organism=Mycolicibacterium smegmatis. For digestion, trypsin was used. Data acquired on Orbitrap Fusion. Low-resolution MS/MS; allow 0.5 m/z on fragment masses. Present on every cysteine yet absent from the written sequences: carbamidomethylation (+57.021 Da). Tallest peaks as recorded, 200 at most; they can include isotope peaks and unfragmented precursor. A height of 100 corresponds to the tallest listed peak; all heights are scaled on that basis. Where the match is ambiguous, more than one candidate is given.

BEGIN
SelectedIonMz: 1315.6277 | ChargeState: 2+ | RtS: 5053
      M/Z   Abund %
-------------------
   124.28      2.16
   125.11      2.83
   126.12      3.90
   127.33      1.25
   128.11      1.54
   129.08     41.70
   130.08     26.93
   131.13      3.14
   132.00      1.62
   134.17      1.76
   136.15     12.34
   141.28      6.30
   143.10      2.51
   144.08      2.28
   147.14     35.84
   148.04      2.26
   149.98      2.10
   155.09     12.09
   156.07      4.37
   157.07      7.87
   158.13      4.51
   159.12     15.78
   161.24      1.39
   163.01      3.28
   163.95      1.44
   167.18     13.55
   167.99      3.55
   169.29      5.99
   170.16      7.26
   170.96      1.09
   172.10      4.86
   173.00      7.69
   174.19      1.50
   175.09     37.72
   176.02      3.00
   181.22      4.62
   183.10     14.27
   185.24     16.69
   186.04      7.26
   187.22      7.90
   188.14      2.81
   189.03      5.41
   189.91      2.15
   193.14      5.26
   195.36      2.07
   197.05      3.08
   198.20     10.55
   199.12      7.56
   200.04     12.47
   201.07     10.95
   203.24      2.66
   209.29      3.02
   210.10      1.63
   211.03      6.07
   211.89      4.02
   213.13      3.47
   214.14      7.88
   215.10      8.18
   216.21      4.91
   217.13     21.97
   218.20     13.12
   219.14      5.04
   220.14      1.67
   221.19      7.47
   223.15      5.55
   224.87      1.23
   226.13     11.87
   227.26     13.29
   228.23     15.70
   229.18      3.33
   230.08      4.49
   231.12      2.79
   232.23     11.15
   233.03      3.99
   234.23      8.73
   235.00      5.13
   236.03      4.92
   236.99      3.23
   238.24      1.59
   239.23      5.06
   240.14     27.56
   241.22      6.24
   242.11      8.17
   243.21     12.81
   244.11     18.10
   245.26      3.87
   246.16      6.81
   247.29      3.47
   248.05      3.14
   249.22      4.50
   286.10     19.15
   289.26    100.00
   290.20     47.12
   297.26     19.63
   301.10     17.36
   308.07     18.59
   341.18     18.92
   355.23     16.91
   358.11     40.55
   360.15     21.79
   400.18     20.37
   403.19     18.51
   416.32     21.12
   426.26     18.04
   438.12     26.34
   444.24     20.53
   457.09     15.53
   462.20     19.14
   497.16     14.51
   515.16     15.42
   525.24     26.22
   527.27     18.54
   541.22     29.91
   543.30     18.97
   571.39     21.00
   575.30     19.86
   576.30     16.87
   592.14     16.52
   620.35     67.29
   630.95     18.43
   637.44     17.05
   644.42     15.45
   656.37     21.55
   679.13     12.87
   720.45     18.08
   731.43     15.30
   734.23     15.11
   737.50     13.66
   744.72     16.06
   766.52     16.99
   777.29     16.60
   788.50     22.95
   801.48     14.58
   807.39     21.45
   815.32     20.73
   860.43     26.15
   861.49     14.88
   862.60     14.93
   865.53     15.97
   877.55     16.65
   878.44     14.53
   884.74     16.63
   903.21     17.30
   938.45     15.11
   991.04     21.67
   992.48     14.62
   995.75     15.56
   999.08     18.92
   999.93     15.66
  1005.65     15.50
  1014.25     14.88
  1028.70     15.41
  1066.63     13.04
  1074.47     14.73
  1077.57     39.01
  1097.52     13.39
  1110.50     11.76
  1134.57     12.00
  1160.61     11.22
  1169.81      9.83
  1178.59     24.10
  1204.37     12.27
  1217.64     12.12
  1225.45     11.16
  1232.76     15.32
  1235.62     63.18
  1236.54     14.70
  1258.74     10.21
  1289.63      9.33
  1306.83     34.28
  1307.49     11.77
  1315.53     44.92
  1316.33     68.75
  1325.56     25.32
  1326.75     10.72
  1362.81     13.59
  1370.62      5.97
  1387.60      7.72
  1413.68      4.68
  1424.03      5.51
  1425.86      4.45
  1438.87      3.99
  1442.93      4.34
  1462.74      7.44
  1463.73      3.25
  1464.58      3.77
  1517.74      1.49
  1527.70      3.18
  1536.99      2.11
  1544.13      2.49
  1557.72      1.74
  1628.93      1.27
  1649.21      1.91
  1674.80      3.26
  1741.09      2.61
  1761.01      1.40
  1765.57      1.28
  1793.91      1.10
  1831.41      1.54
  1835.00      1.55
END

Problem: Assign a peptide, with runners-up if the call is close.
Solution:
1) EQADVIVDNLAHFTPSGTDGYPQR: 99%

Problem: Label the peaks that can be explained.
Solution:
620.35: y5
1077.57: y10
175.09: y1
1306.83: precursor-H2O 2+
240.14: b2-H2O
525.24: b5-H2O
1325.56: y12
1178.59: y11
656.37: b6
444.24: b4
400.18: y3
543.30: b5
426.26: b4-H2O
301.10: a3
938.45: y17 2+
737.50: b7-H2O
1097.52: b10
136.15: immonium Y
1160.61: y11-H2O
1326.75: y12 M+1
157.07: y1-H2O
1462.74: y13
230.08: a2
1463.73: y13 M+1